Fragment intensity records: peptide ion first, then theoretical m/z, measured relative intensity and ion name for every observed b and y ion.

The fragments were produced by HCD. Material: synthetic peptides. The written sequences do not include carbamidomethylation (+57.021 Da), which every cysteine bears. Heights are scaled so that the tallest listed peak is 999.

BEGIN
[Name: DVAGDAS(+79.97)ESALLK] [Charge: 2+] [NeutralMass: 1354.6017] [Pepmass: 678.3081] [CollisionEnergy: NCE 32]
#M/Z | rel. int. | Ion
215.103 | 999 | b2
147.113 | 330 | y1
1141.514 | 270 | y11
1070.477 | 260 | y10
260.197 | 200 | y2
531.350 | 200 | y5
286.140 | 180 | b3
827.391 | 170 | y7
373.281 | 140 | y3
898.428 | 130 | y8
444.318 | 90 | y4
1013.455 | 90 | y9
571.260 | 80 | y11++
343.161 | 60 | b4
END

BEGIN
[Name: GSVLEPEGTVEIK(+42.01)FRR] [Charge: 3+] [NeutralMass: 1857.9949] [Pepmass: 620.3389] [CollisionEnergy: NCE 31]
#M/Z | rel. int. | Ion
687.380 | 999 | y11++
808.444 | 400 | y13++
751.902 | 340 | y12++
574.333 | 90 | y9++
244.129 | 50 | b3
857.978 | 40 | y14++
175.119 | 20 | y1
357.213 | 20 | b4
638.854 | 20 | y10++
761.478 | 10 | y5
END

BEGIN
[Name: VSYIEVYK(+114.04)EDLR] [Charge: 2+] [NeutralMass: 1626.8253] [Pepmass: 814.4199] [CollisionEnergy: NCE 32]
#M/Z | rel. int. | Ion
1165.585 | 999 | y8
937.474 | 849 | y6
1036.542 | 659 | y7
288.203 | 480 | y2
1278.669 | 330 | y9
774.410 | 300 | y5
350.171 | 170 | b3
532.273 | 140 | y4
175.119 | 90 | y1
592.298 | 90 | b5
187.108 | 80 | b2
403.230 | 70 | y3
1441.732 | 70 | y10
463.255 | 60 | b4
1528.764 | 40 | y11
639.838 | 30 | y9++
469.241 | 20 | y6++
518.775 | 20 | y7++
583.296 | 20 | y8++
691.366 | 20 | b6
END

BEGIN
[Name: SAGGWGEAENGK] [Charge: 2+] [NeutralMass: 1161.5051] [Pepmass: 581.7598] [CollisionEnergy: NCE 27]
#M/Z | rel. int. | Ion
704.321 | 999 | y7
1004.443 | 639 | y10
159.076 | 360 | b2
518.257 | 230 | y5
947.422 | 210 | y9
890.400 | 200 | y8
445.704 | 150 | y8++
502.725 | 150 | y10++
647.299 | 150 | y6
459.199 | 140 | b5
318.177 | 130 | y3
216.098 | 100 | b3
273.119 | 100 | b4
204.134 | 80 | y2
538.244 | 80 | y11++
447.220 | 70 | y4
516.220 | 50 | b6
END

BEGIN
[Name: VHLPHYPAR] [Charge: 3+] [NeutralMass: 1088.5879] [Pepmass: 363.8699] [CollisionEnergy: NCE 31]
#M/Z | rel. int. | Ion
343.209 | 999 | y3
506.272 | 410 | y4
175.119 | 360 | y1
740.384 | 360 | y6
237.135 | 270 | b2
350.219 | 250 | b3
322.169 | 220 | y5++
370.696 | 130 | y6++
643.331 | 120 | y5
172.108 | 80 | y3++
246.156 | 80 | y2
292.669 | 60 | b5++
584.330 | 60 | b5
253.640 | 30 | y4++
427.238 | 20 | y7++
END

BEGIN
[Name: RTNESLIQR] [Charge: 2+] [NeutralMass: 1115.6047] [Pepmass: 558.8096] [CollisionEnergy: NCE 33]
#M/Z | rel. int. | Ion
175.119 | 999 | y1
814.442 | 749 | b7
701.358 | 729 | b6
942.500 | 639 | b8
960.511 | 599 | y8
616.378 | 400 | y5
859.463 | 280 | y7
501.242 | 270 | b4
588.274 | 220 | b5
745.420 | 90 | y6
303.178 | 80 | y2
372.199 | 60 | b3
416.262 | 50 | y3
407.725 | 40 | b7++
471.754 | 30 | b8++
END

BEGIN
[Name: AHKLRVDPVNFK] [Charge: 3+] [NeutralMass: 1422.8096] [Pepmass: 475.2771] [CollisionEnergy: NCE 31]
#M/Z | rel. int. | Ion
608.364 | 999 | y10++
209.103 | 799 | b2
410.743 | 619 | b7++
604.345 | 569 | y5
147.113 | 300 | y1
544.317 | 250 | y9++
565.825 | 220 | b10++
294.181 | 140 | y2
508.804 | 110 | b9++
408.224 | 100 | y3
459.269 | 70 | b8++
676.893 | 60 | y11++
639.359 | 50 | b11++
820.479 | 50 | b7
487.775 | 40 | y8++
303.695 | 30 | b5++
337.198 | 30 | b3
507.293 | 20 | y4
1130.643 | 20 | b10
353.230 | 10 | b6++
450.282 | 10 | b4
1016.600 | 10 | b9
END

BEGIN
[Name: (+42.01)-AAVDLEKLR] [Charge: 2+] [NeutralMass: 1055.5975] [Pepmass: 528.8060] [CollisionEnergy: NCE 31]
#M/Z | rel. int. | Ion
773.452 | 999 | y6
472.282 | 440 | y8++
436.764 | 340 | y7++
185.092 | 320 | b2
658.425 | 280 | y5
545.341 | 220 | y4
872.520 | 220 | y7
387.229 | 210 | y6++
284.160 | 150 | b3
416.298 | 150 | y3
399.187 | 120 | b4
175.119 | 80 | y1
329.716 | 80 | y5++
943.557 | 80 | y8
288.203 | 60 | y2
512.271 | 30 | b5
882.493 | 20 | b8
END

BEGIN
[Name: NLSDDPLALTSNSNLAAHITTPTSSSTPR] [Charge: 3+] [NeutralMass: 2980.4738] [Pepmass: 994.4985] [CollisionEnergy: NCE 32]
#M/Z | rel. int. | Ion
1034.511 | 999 | y10
228.134 | 879 | b2
832.416 | 829 | y8
1022.009 | 759 | y20++
1219.138 | 719 | y24++
1078.551 | 679 | y21++
1114.069 | 569 | y22++
1284.654 | 509 | y12
1147.595 | 480 | y11
971.485 | 380 | y19++
933.464 | 370 | y9
1355.691 | 360 | y13
1426.729 | 280 | y14
545.220 | 220 | b5
1377.681 | 180 | y27++
315.166 | 150 | b3
826.394 | 150 | b8
1276.651 | 140 | y25++
272.172 | 120 | y2
642.831 | 120 | y12++
927.969 | 120 | y18++
1170.611 | 110 | y23++
755.357 | 100 | b7
870.947 | 100 | y17++
1334.165 | 100 | y26++
827.431 | 90 | y16++
634.315 | 80 | y6
939.478 | 80 | b9
175.119 | 70 | y1
713.868 | 70 | y14++
430.193 | 60 | b4
460.251 | 60 | y4
547.283 | 60 | y5
1539.812 | 60 | y15
373.219 | 50 | y3
770.410 | 50 | y15++
1653.855 | 50 | y16
1941.962 | 50 | y19
642.273 | 40 | b6
1854.930 | 40 | y18
678.349 | 30 | y13++
735.363 | 30 | y7
1328.633 | 30 | b13
END

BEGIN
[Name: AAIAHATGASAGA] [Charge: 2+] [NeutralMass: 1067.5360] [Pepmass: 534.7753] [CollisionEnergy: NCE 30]
#M/Z | rel. int. | Ion
147.076 | 999 | y2
851.437 | 400 | b10
764.405 | 390 | b9
535.299 | 310 | b6
218.114 | 200 | y3
922.474 | 190 | b11
426.222 | 160 | b10++
693.368 | 150 | b8
464.262 | 100 | b5
636.346 | 100 | b7
305.146 | 90 | y4
143.081 | 70 | b2
461.741 | 70 | b11++
490.251 | 70 | b12++
979.496 | 70 | b12
256.166 | 30 | b3
382.706 | 20 | b9++
END

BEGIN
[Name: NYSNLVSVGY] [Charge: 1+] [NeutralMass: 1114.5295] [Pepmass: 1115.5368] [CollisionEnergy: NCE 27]
#M/Z | rel. int. | Ion
592.273 | 999 | b5
691.341 | 450 | b6
479.188 | 210 | b4
278.114 | 200 | b2
778.373 | 170 | b7
365.146 | 120 | b3
877.441 | 110 | b8
239.103 | 40 | y2
425.203 | 40 | y4
524.271 | 40 | y5
934.463 | 40 | b9
338.171 | 30 | y3
637.356 | 20 | y6
END

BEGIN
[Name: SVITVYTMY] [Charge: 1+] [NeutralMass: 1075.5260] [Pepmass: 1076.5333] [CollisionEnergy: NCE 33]
#M/Z | rel. int. | Ion
401.239 | 999 | b4
187.108 | 757 | b2
300.192 | 575 | b3
313.122 | 424 | y2
500.308 | 303 | b5
414.169 | 91 | y3
182.081 | 61 | y1
577.233 | 61 | y4
663.371 | 61 | b6
764.419 | 61 | b7
END